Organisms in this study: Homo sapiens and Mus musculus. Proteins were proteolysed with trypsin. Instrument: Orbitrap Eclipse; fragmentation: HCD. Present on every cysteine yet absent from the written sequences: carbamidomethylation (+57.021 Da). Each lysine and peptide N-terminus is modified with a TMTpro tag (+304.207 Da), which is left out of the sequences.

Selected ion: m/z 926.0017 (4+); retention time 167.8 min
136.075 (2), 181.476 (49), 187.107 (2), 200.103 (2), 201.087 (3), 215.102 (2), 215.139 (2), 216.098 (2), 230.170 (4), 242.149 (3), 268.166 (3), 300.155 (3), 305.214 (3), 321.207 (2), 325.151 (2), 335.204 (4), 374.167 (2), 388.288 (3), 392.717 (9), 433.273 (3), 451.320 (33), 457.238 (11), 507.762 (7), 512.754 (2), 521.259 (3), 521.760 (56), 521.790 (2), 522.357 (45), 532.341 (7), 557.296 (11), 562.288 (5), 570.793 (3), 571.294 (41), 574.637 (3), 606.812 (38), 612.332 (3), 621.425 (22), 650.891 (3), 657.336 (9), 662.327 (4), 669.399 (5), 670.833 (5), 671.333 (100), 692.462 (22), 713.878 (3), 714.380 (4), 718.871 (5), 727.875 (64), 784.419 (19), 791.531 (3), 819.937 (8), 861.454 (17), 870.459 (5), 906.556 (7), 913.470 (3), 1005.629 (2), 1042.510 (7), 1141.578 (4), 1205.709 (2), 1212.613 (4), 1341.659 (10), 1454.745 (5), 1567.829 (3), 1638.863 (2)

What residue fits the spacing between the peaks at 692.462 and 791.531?
The two peaks differ by 99.069; this matches valine (V), residue mass 99.068.

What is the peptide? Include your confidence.
QVHDEEVAELLATLQASSQAAAEVDVAVAK
Probability: 0.99

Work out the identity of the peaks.
187.107 = VD-CO internal, 200.103 = QA internal, 201.087 = AE internal, 215.102 = VD internal, 215.139 = TL internal, 216.098 = SQ internal, 242.149 = LQ internal, 300.155 = EVA internal, 305.214 = intact tag, 335.204 = b3 2+, 374.167 = QASS internal, 392.717 = b4 2+, 433.273 = b1, 451.320 = y1, 457.238 = b5 2+, 512.754 = b6-H2O 2+, 521.760 = b6 2+, 522.357 = y2, 532.341 = b2, 562.288 = b7-H2O 2+, 571.294 = b7 2+, 606.812 = b8 2+, 621.425 = y3, 662.327 = b9-H2O 2+, 669.399 = b3, 671.333 = b9 2+, 692.462 = y4, 718.871 = b10-H2O 2+, 727.875 = b10 2+, 791.531 = y5, 819.937 = b12 2+, 861.454 = b13-H2O 2+, 870.459 = b13 2+, 906.556 = y6, 913.470 = b5, 1005.629 = y7, 1042.510 = b6, 1141.578 = b7, 1205.709 = y9, 1212.613 = b8, 1341.659 = b9, 1454.745 = b10, 1567.829 = b11, 1638.863 = b12

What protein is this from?
Alpha-internexin (Ina, P46660, Mus musculus), residues 229 to 258.

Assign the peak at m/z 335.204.
m/z 335.204: b3 2+, the first 3 residues (QVH), charge 2+.